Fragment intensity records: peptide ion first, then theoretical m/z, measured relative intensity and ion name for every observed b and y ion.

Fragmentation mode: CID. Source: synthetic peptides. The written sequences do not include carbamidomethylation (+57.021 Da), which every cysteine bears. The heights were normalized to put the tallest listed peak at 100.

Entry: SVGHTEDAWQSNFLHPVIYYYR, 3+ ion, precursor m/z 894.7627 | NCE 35
251.126  1 [y3++];
306.143  1 [b6++];
338.182  1 [y2];
381.188  5 [b4];
389.200  1 [y5++];
399.175  1 [b8++];
482.236  4 [b5];
487.261  1 [y7++];
492.215  1 [b9++];
501.246  3 [y3];
555.790  9 [y8++];
599.760  2 [b11++];
611.278  5 [b6];
612.332  3 [y9++];
656.781  1 [b12++];
664.309  8 [y4];
685.866  4 [y10++];
726.305  9 [b7];
730.315  13 [b13++];
742.888  5 [y11++];
777.393  10 [y5];
786.404  16 [y12++];
786.857  16 [b14++];
797.342  7 [b8];
850.433  8 [y13++];
855.387  44 [b15++];
876.461  13 [y6];
903.913  1 [b16++];
943.473  18 [y14++];
953.448  36 [b17++];
973.514  100 [y7];
978.991  32 [y15++];
983.422  5 [b9];
1009.990  4 [b18++];
1036.505  21 [y16++];
1091.521  5 [b19++];
1101.026  34 [y17++];
1110.573  30 [y8];
1111.480  23 [b10];
1151.550  64 [y18++];
1173.053  4 [b20++];
1198.512  2 [b11];
1220.079  4 [y19++];
1223.657  9 [y9];
1248.590  12 [y20++];
1254.585  4 [b21++];
1312.555  2 [b12];
1370.726  3 [y10];
1459.624  3 [b13];
1484.769  2 [y11];
1571.801  2 [y12];
1572.708  11 [b14];
1699.859  1 [y13];
1709.767  1 [b15];
1956.976  1 [y15]

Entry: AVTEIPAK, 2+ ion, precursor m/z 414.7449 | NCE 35
147.113  1 [y1];
171.113  24 [b2];
218.150  1 [y2];
272.160  3 [b3];
315.203  4 [y3];
329.692  11 [y6++];
379.226  1 [y7++];
401.203  1 [b4];
428.287  3 [y4];
514.287  3 [b5];
557.329  6 [y5];
611.340  1 [b6];
658.377  100 [y6];
682.377  1 [b7];
757.445  1 [y7]

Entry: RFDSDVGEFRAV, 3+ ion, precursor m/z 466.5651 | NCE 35
173.116  2 [y3++];
189.123  4 [y2];
210.106  1 [b3++];
246.650  5 [y4++];
304.177  1 [b2];
311.135  7 [b5++];
311.171  7 [y5++];
339.682  79 [y6++];
345.224  13 [y3];
360.669  41 [b6++];
389.180  33 [b7++];
389.216  33 [y7++];
419.204  1 [b3];
453.701  65 [b8++];
490.246  1 [y9++];
492.293  100 [y4];
506.236  2 [b4];
527.235  18 [b9++];
547.759  1 [y10++];
605.286  24 [b10++];
621.263  82 [b5];
621.293  82 [y11++];
621.336  82 [y5];
640.805  25 [b11++];
678.357  63 [y6];
720.331  67 [b6];
777.353  11 [b7];
777.425  11 [y7];
906.395  3 [b8]

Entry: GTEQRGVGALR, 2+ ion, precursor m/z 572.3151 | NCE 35
175.119  8 [y1];
258.169  1 [y5++];
288.119  5 [b3];
288.203  5 [y2];
315.154  1 [b6++];
359.240  3 [y3];
364.688  2 [b7++];
364.730  2 [y7++];
416.178  21 [b4];
416.262  21 [y4];
428.717  100 [b9++];
428.759  100 [y8++];
485.259  1 [b10++];
493.281  3 [y9++];
515.330  7 [y5];
543.804  3 [y10++];
629.300  2 [b6];
728.369  8 [b7];
728.453  8 [y7];
785.390  4 [b8];
856.427  15 [b9];
856.511  15 [y8];
969.511  30 [b10];
985.554  1 [y9]

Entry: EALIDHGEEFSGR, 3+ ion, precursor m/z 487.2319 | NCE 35
160.090  1 [y3++];
175.119  1 [y1];
201.087  1 [b2];
232.140  6 [y2];
233.624  7 [y4++];
298.145  2 [y5++];
314.171  1 [b3];
319.172  19 [y3];
340.174  1 [b6++];
362.667  1 [y6++];
368.685  1 [b7++];
391.177  1 [y7++];
427.255  1 [b4];
433.206  1 [b8++];
459.707  4 [y8++];
466.241  17 [y4];
497.727  1 [b9++];
517.220  100 [y9++];
542.282  1 [b5];
571.262  1 [b10++];
573.762  33 [y10++];
595.283  7 [y5];
614.778  1 [b11++];
630.304  10 [y11++];
643.288  1 [b12++];
665.823  1 [y12++];
679.341  1 [b6];
724.326  1 [y6];
736.362  1 [b7];
781.348  1 [y7];
865.405  1 [b8];
994.448  1 [b9]

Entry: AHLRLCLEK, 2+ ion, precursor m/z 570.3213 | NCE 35
209.103  26 [b2];
275.139  1 [y4++];
276.155  11 [y2];
296.190  1 [b5++];
322.187  10 [b3];
376.205  12 [b6++];
389.239  9 [y3];
409.731  1 [y6++];
432.747  27 [b7++];
466.273  4 [y7++];
478.288  16 [b4];
497.269  74 [b8++];
534.803  36 [y8++];
549.270  16 [y4];
591.373  9 [b5];
662.354  12 [y5];
751.403  18 [b6];
818.455  18 [y6];
864.487  47 [b7];
931.539  45 [y7];
993.530  100 [b8];
1068.598  1 [y8]

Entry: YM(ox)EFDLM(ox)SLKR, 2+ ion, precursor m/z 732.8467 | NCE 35
303.214  14 [y2];
311.106  36 [b2];
382.228  6 [y6++];
416.298  6 [y3];
439.742  1 [y7++];
440.149  24 [b3];
503.330  42 [y4];
513.276  12 [y8++];
577.797  26 [y9++];
587.217  26 [b4];
645.791  2 [b10++];
650.365  36 [y5];
651.315  42 [y10++];
702.244  87 [b5];
763.449  100 [y6];
815.328  10 [b6];
878.476  57 [y7];
962.363  14 [b7];
1025.545  73 [y8];
1049.396  5 [b8];
1154.587  93 [y9];
1162.479  13 [b9];
1290.574  10 [b10];
1301.623  1 [y10]

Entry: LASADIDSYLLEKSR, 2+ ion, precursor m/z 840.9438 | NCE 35
262.151  5 [y2];
272.160  3 [b3];
343.198  2 [b4];
390.246  21 [y3];
454.764  1 [y7++];
458.225  12 [b5];
498.280  2 [y8++];
519.289  25 [y4];
555.793  5 [y9++];
571.309  7 [b6];
612.335  19 [y10++];
632.373  28 [y5];
669.849  14 [y11++];
686.336  15 [b7];
705.367  21 [y12++];
710.372  2 [b13++];
745.457  30 [y6];
748.883  100 [y13++];
773.368  4 [b8];
784.402  23 [y14++];
908.520  20 [y7];
936.431  5 [b9];
995.552  72 [y8];
1049.515  6 [b10];
1110.579  78 [y9];
1162.599  3 [b11];
1223.663  47 [y10];
1291.642  5 [b12];
1338.690  26 [y11];
1409.727  5 [y12];
1419.737  3 [b13];
1496.759  8 [y13];
1506.769  3 [b14];
1567.796  1 [y14]

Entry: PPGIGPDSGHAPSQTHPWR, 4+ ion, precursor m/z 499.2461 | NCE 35
175.119  2 [y1];
181.103  1 [y2++];
195.113  2 [b2];
199.108  1 [y4+++];
229.629  3 [y3++];
252.134  1 [b3];
275.477  1 [y6+++];
298.159  2 [y4++];
304.488  1 [y7+++];
336.839  2 [y8+++];
348.682  2 [y5++];
360.518  1 [y9+++];
361.198  2 [y2];
365.218  2 [b4];
406.204  21 [y10+++];
422.240  2 [b5];
425.211  3 [y11+++];
454.222  100 [y12+++];
456.228  6 [y7++];
458.220  82 [b10++];
458.251  82 [y3];
492.564  3 [y13+++];
493.738  2 [b11++];
504.754  6 [y8++];
512.911  5 [b16+++];
519.293  2 [b6];
524.915  4 [y14+++];
540.273  18 [y9++];
542.265  1 [b12++];
543.922  11 [y15+++];
581.617  5 [y16+++];
585.781  2 [b13++];
595.310  8 [y4];
600.624  12 [y17+++];
607.289  1 [b18+++];
608.802  3 [y10++];
634.320  36 [b7];
637.313  2 [y11++];
649.810  2 [b14++];
680.829  2 [y12++];
696.358  4 [y5];
700.334  4 [b15++];
721.352  1 [b8];
738.342  1 [y13++];
768.863  1 [b16++];
778.373  6 [b9];
786.869  5 [y14++];
815.379  8 [y15++];
817.390  1 [b17++];
824.416  2 [y6];
871.922  1 [y16++];
900.432  2 [y17++];
910.429  1 [b18++];
911.448  1 [y7];
915.432  1 [b10];
986.469  2 [b11];
1008.501  2 [y8];
1079.538  1 [y9];
1360.651  1 [y12];
1399.660  1 [b15]

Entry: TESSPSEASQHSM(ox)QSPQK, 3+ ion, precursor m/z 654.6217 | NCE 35
231.098  9 [b2];
275.171  1 [y2];
294.161  1 [y5++];
318.130  1 [b3];
367.679  1 [y6++];
372.224  1 [y3];
405.162  1 [b4];
411.195  1 [y7++];
459.256  1 [y4];
479.724  1 [y8++];
502.214  1 [b5];
543.753  1 [y9++];
571.241  1 [b11++];
587.269  2 [y10++];
587.315  2 [y5];
589.246  1 [b6];
614.757  1 [b12++];
622.788  3 [y11++];
687.309  1 [y12++];
688.275  1 [b13++];
718.289  1 [b7];
730.825  2 [y13++];
734.350  1 [y6];
779.352  38 [y14++];
789.326  1 [b8];
795.820  1 [b15++];
821.382  1 [y7];
822.868  14 [y15++];
866.384  100 [y16++];
876.358  1 [b9];
908.376  1 [b17++];
930.905  1 [y17++];
958.441  1 [y8];
1004.417  1 [b10];
1086.500  1 [y9];
1141.476  1 [b11];
1173.532  1 [y10];
1244.569  1 [y11];
1590.634  1 [b15]

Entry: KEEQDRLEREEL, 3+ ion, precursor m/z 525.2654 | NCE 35
194.097  1 [b3++];
258.127  1 [b4++];
258.145  1 [b2];
261.145  2 [y2];
273.648  1 [y4++];
338.169  1 [y5++];
387.187  2 [b3];
390.187  1 [y3];
394.711  4 [y6++];
450.233  12 [b7++];
472.762  35 [y7++];
514.754  5 [b8++];
530.275  3 [y8++];
546.288  3 [y4];
592.805  2 [b9++];
594.304  13 [y9++];
630.273  5 [b5];
657.326  4 [b10++];
658.826  33 [y10++];
675.331  2 [y5];
721.847  11 [b11++];
723.347  100 [y11++];
786.374  1 [b6];
788.415  9 [y6];
899.458  1 [b7];
944.516  1 [y7];
1059.543  1 [y8]

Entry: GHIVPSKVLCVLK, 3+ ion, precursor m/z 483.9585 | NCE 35
147.113  4 [y1];
154.589  1 [b3++];
180.136  1 [y3++];
195.088  46 [b2];
204.124  1 [b4++];
260.152  4 [y4++];
260.197  4 [y2];
296.166  1 [b6++];
308.172  36 [b3];
316.694  2 [y5++];
359.265  3 [y3];
360.214  3 [b7++];
366.228  13 [y6++];
407.240  32 [b4];
409.748  17 [b8++];
430.275  7 [y7++];
466.290  28 [b9++];
504.293  4 [b5];
519.296  46 [y4];
522.318  100 [y9++];
546.305  7 [b10++];
571.852  39 [y10++];
591.325  15 [b6];
595.839  21 [b11++];
628.394  78 [y11++];
632.380  52 [y5];
652.381  15 [b12++];
696.923  1 [y12++];
719.420  11 [b7];
731.448  44 [y6];
818.488  1 [b8];
859.543  2 [y7];
931.572  2 [b9];
946.575  2 [y8];
1043.628  8 [y9];
1091.603  1 [b10];
1190.671  1 [b11]

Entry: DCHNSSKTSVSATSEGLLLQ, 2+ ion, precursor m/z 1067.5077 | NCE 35
373.245  2 [y3];
413.124  2 [b3];
486.329  2 [y4];
527.167  4 [b4];
543.350  3 [y5];
602.257  1 [b11++];
614.199  6 [b5];
637.775  1 [b12++];
672.393  6 [y6];
688.299  2 [b13++];
701.231  6 [b6];
717.396  1 [y14++];
759.425  9 [y7];
760.912  2 [y15++];
796.336  1 [b15++];
804.428  1 [y16++];
824.847  7 [b16++];
829.326  7 [b7];
860.472  7 [y8];
861.449  2 [y17++];
881.389  24 [b17++];
929.979  23 [y18++];
930.373  23 [b8];
931.509  7 [y9];
937.931  62 [b18++];
994.473  100 [b19++];
1009.994  34 [y19++];
1017.405  9 [b9];
1018.542  16 [y10];
1116.474  27 [b10];
1117.610  12 [y11];
1203.506  8 [b11];
1204.642  4 [y12];
1274.543  12 [b12];
1305.690  2 [y13];
1375.591  12 [b13];
1433.785  4 [y14];
1462.623  4 [b14];
1520.817  3 [y15];
1591.665  10 [b15];
1607.849  4 [y16];
1648.687  2 [b16];
1721.892  4 [y17];
1761.771  6 [b17];
1858.950  2 [y18];
1874.855  3 [b18];
1987.939  1 [b19]

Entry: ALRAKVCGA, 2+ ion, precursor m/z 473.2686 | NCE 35
147.076  1 [y2];
185.128  2 [b2];
206.637  1 [b4++];
303.157  1 [y6++];
307.107  24 [y3];
320.219  3 [b6++];
341.230  11 [b3];
381.208  4 [y7++];
400.234  34 [b7++];
406.175  8 [y4];
412.267  7 [b4];
428.745  100 [b8++];
437.750  56 [y8++];
534.270  4 [y5];
540.362  21 [b5];
605.308  6 [y6];
639.430  42 [b6];
761.409  4 [y7];
799.461  1 [b7];
856.482  2 [b8];
874.493  1 [y8]